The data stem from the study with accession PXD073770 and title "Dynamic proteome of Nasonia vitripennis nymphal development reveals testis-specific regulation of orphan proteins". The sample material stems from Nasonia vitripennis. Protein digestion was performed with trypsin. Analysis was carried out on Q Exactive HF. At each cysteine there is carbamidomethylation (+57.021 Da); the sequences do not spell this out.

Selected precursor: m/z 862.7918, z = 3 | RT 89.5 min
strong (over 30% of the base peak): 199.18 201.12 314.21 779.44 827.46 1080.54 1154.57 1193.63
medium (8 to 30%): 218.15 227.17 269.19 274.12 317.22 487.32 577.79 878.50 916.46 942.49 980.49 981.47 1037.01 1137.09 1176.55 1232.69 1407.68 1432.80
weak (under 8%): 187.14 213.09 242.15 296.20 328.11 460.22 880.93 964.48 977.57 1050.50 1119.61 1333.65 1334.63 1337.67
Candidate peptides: {"TVLLSLQALLSAAEPDDPQDAVVAK + a sodium ion in place of a proton (+21.982 Da) (site open)": "90%"}
From protein: E2 ubiquitin-conjugating enzyme (A0A7M7Q5W1)
Position in protein: 109-133
Measured neutral mass: 2585.354 Da
Peak assignments: y2 (218.15); y3 (317.22); y5 (487.32); y8 (827.46); y9 (942.49); y11 (1154.57); y11 2+ (577.79); y17 2+ (880.93); y18 2+ (916.46); y19 2+ (980.49); y20 2+ (1037.01); y21 2+ (1080.54); y22 2+ (1137.09); y23 2+ (1193.63); b2 (201.12); b3 (314.21); b14 (1432.80); b3-H2O (296.20); int. LL-CO (199.18); int. PD (213.09); int. LL (227.17); int. LQ (242.15); int. PDD (328.11)